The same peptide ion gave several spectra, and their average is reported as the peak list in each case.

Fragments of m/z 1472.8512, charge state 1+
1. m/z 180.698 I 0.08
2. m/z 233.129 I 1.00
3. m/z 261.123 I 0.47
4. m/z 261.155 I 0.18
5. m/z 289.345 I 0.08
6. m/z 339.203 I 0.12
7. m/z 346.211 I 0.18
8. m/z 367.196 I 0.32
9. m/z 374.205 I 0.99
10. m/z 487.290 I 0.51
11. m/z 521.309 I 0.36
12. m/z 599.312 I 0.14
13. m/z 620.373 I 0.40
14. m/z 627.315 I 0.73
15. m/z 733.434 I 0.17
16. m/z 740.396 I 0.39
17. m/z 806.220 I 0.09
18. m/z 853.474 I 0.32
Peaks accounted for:
int(PY-CO) 233.129
int(PY) 261.123
y2 261.155
a4 339.203
b4 367.196
int(PYI) 374.205
int(PYII) 487.290
y4 521.309
a6 599.312
y5 620.373
b6 627.315
int(PYIIVF) 733.434
b7 740.396
b8 853.474
Call: Q(pyro)VGVPYIIVFLNK
Reliability: very high
Formula: C73H113N15O17 | Theoretical neutral mass: 1471.8439 Da | Bonds covered: 6 of 12

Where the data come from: The sample comes from Escherichia coli. Fragmentation used: HCD.